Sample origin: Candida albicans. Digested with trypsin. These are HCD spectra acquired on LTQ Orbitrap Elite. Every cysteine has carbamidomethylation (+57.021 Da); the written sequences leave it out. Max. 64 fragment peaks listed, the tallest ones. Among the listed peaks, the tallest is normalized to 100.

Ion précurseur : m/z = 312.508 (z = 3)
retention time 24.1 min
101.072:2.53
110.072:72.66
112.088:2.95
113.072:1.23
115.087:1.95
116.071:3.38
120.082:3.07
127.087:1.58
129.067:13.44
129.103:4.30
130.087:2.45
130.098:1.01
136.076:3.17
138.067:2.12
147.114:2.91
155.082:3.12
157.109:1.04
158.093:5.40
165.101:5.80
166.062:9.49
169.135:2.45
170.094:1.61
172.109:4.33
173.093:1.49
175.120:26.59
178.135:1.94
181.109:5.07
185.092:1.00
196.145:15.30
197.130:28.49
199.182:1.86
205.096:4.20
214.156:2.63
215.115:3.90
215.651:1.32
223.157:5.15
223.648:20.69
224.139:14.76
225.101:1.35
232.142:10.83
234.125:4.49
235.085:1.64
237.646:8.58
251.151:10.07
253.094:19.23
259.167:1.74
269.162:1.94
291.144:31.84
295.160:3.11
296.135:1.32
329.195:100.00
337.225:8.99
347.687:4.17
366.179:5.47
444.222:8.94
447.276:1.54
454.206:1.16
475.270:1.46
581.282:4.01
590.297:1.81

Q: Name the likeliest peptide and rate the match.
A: QIIHDPGR (confident)

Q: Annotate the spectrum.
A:
a(1)	101.072
imm H	110.072
imm R-NH3	112.088
internal PG-CO	127.087
internal PG	155.082
y(1)-H2O	157.109
y(1)-NH3	158.093
y(3)²⁺	165.101
y(1)	175.120
a(2)	214.156
y(2)-NH3	215.115
internal IH-CO	223.157
b(2)-H2O	224.139
internal HD-CO	225.101
y(2)	232.142
b(4)-H2O²⁺	237.646
internal IH	251.151
internal HD	253.094
y(5)²⁺	291.144
b(5)-H2O²⁺	295.160
y(3)	329.195
b(3)-H2O	337.225
y(6)²⁺	347.687
internal IHD	366.179
y(4)	444.222
b(4)-NH3	475.270
y(5)	581.282
b(5)-NH3	590.297

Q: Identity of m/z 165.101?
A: The peak at m/z 165.101 belongs to y(3)²⁺, i.e. the last 3 residues (PGR), charge 2+.

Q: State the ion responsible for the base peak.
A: The peak at m/z 329.195 is assigned to y(3), which represents the last 3 residues (PGR), charge 1+.

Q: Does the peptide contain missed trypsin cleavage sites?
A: There are none.

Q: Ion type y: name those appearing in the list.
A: y1, y2, y3, y4, y5 and y6.